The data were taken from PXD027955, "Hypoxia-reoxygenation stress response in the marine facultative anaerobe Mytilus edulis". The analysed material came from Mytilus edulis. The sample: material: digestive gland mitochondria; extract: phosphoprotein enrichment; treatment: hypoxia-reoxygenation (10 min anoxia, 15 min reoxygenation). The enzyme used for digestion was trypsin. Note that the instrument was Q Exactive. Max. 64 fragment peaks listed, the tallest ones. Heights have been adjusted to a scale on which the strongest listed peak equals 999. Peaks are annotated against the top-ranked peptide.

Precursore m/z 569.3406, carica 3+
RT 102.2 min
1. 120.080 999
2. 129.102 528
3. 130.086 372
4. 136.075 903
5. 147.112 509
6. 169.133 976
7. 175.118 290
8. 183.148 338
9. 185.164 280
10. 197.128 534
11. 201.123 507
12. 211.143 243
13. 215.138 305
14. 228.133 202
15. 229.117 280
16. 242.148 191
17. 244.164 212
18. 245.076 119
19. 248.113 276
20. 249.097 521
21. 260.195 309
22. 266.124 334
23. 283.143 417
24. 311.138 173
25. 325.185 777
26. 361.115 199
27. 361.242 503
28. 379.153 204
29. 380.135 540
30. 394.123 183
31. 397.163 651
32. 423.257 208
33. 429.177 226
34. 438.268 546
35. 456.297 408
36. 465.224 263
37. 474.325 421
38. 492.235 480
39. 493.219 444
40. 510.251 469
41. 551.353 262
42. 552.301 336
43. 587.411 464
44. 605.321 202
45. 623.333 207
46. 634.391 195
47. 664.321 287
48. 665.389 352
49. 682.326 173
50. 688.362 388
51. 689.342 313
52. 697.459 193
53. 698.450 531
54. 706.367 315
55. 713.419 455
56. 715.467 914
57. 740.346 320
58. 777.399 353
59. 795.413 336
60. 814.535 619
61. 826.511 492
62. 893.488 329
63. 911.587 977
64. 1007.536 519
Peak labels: 911.587: y8; 169.133: PV-CO internal; 715.467: y6; 325.185: PVQ internal; 397.163: b3; 814.535: y7; 438.268: PVQI internal; 380.135: b3-NH3; 197.128: PV internal; 129.102: y1-H2O; 249.097: b2-NH3; 147.112: y1; 361.242: y3; 492.235: b4-H2O; 510.251: b4; 587.411: y5; 493.219: b4-NH3; 474.325: y4; 456.297: y8^2; 130.086: y1-NH3; 777.399: b7-H2O; 795.413: b7; 266.124: b2; 706.367: b6-H2O; 260.195: y2; 215.138: IT internal; 248.113: b2-H2O; 551.353: PVQIL internal; 623.333: b5; 379.153: b3-H2O; 605.321: b5-H2O; 228.133: VQ internal; 697.459: y6-H2O; 242.148: QI internal
Candidate: QHMLITAPVQILTLK
Probability: 0.99
Modified residues: none; Calculated mass: 1704.9960 Da; Matched intensity: 59%; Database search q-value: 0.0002; Order taken from the database: Q1-H2, T6-A7